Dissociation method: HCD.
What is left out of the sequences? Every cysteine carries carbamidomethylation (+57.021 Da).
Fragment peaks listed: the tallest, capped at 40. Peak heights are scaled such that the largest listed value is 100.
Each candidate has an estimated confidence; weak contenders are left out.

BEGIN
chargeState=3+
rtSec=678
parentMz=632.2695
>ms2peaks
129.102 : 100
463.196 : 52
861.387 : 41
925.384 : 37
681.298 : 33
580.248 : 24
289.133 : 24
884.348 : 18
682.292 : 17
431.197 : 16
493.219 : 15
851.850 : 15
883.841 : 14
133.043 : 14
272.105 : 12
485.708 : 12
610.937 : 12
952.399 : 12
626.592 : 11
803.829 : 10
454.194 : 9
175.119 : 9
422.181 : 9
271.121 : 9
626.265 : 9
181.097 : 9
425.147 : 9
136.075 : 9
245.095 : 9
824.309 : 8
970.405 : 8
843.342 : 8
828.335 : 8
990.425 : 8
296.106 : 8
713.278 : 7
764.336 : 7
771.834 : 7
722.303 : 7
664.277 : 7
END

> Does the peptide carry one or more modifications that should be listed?
Yes, this peptide has oxidation on M9.

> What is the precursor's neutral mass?
In daltons, 1893.787, from (m/z − 1.00728) × 3.

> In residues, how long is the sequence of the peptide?
15 residues long.

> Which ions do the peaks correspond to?
Imm-C(cam) 133.04, Imm-Y 136.08, y1 175.12, internal PM(+15.99) 245.10, b2-H2O 271.12, b2-NH3 272.11, b2 289.13, y3 422.18, internal CYT 425.15, y8-CH4SO^2 431.20, y8-H2O^2 454.19, y8^2 463.20, b7^2 485.71, y4 493.22, y5 580.25, precursor-CH4SO^3 610.94, precursor-H2O^3 626.27, precursor-NH3^3 626.59, y6-NH3 664.28, y6 681.30, b5 713.28, y12^2 722.30, y7-CH4SO 764.34, y13-CH4SO^2 771.83, y13^2 803.83, y7 828.34, y14-CH4SO^2 851.85, y8-CH4SO 861.39, y14^2 883.84, y14^2 isotope 884.35, y8 925.38, b7-H2O 952.40, b7 970.41, y9-CH4SO 990.43

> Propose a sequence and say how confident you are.
KCYTCKEPM(+15.99)TSASCR
Match confidence: 0.99

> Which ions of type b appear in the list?
b2, b5 and b7.